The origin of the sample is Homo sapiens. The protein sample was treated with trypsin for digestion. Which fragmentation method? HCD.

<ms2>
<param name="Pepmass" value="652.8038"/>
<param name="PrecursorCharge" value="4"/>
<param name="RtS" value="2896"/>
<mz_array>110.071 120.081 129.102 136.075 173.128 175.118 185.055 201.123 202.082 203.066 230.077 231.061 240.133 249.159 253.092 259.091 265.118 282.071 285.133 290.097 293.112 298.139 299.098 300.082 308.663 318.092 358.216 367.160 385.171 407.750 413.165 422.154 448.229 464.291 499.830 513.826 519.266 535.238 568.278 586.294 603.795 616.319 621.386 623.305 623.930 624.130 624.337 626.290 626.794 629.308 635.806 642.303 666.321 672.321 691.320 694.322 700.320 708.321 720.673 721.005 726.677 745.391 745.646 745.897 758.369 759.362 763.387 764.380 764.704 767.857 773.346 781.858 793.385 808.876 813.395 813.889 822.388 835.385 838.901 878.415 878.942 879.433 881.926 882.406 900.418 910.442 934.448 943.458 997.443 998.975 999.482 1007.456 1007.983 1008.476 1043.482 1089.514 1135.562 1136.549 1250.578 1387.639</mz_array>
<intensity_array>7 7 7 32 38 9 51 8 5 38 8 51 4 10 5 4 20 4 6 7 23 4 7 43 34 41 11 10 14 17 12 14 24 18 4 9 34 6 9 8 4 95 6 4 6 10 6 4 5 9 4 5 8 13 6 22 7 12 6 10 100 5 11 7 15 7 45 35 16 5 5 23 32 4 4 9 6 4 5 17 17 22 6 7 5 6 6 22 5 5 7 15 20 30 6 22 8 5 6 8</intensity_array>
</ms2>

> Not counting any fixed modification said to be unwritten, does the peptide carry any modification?
Yes, this peptide has deamidation on N1.

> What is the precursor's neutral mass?
The calculation (m/z − 1.00728) × 4 returns 2607.186 Da.

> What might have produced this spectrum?
N(+0.98)DSIYEELQKHDKEDFPASWR
Assignment confidence: 0.99

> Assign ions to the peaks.
y1	175.118
y3	448.229
y4	519.266
y5	616.319
y5 2+	308.663
y6	763.387
y7	878.415
y8	1007.456
y9 2+	568.278
y10	1250.578
y11	1387.639
y11 2+	694.322
y12 2+	758.369
y14 2+	878.942
y14 3+	586.294
y15 2+	943.458
y15 3+	629.308
y16 2+	1007.983
y16 3+	672.321
y17 2+	1089.514
y17 3+	726.677
y18 3+	764.380
y19 3+	793.385
b2	231.061
b3	318.092
y13-H2O 2+	813.395
y13-NH3 2+	813.889
y15-H2O 2+	934.448
y16-H2O 2+	998.975
b3-H2O	300.082
b4-H2O	413.165
a2	203.066
a3	290.097
int SI-CO	173.128
int SI	201.123
int HD	253.092
int EE	259.091
int YE-CO	265.118
int YE	293.112
int YEE	422.154
int IYEE	535.238
imm H	110.071
imm F	120.081
imm Y	136.075
y16-H2O 2+ M+1	999.482
y16 2+ M+1	1008.476

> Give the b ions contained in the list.
b2 and b3.

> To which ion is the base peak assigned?
m/z 726.677 is assigned as y17 3+, that is, the last 17 residues (YEELQKHDKEDFPASWR), charge 3+.

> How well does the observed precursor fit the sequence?
Computed m/z 652.8042, giving -0.6 ppm error.